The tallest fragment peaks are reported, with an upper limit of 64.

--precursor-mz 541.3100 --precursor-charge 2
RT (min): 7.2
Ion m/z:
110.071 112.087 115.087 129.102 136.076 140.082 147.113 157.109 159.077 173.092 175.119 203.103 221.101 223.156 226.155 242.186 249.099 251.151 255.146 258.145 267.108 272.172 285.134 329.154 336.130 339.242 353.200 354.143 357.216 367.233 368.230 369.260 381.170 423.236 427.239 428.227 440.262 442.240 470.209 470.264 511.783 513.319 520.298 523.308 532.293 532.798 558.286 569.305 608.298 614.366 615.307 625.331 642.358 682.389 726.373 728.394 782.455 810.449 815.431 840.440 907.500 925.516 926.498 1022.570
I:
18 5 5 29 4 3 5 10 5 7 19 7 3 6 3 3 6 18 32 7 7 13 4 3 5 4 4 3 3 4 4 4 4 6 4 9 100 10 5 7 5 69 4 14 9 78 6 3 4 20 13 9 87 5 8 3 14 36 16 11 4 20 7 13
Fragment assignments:
imm R-NH3 112.09
y1-H2O 157.11
y1 175.12
y2-NH3 255.15
y2 272.17
internal GSVL 357.22
y4-NH3 423.24
y4 440.26
b5 513.32
prec-NH3²⁺ 532.80
y5 569.31
a6 614.37
b6-NH3 625.33
b6 642.36
y6 682.39
a8 782.46
b8 810.45
b9 907.50
y9 925.52
Matches:
* RGSVLEPAPR	high
Calculated mass: 1080.6040 Da
Precursor error: +1.3 ppm
Specificity: one end was not made by the enzyme
Residues whose order the peaks leave open: G2-V4, P7-A8

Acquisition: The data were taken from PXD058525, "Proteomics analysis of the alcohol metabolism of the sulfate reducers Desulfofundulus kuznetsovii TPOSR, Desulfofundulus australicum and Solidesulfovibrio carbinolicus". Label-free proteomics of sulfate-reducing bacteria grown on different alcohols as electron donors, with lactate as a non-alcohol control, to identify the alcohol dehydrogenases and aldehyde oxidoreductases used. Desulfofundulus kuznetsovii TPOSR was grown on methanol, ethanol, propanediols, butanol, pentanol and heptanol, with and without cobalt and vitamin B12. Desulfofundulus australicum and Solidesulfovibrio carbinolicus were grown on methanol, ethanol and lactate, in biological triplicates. Sample conditions: organism: Desulfofundulus kuznetsovii; strain: TPOSR; material: cells; genotype: wild type; treatment: electron donor: butanol; dose: 5 mM; medium: sulfate basal medium with cobalt and vitamin B12; time: mid-exponential phase; setting: 55 °C. Protein digestion was performed with trypsin. Instrument: Orbitrap Exploris 480; fragmentation: HCD.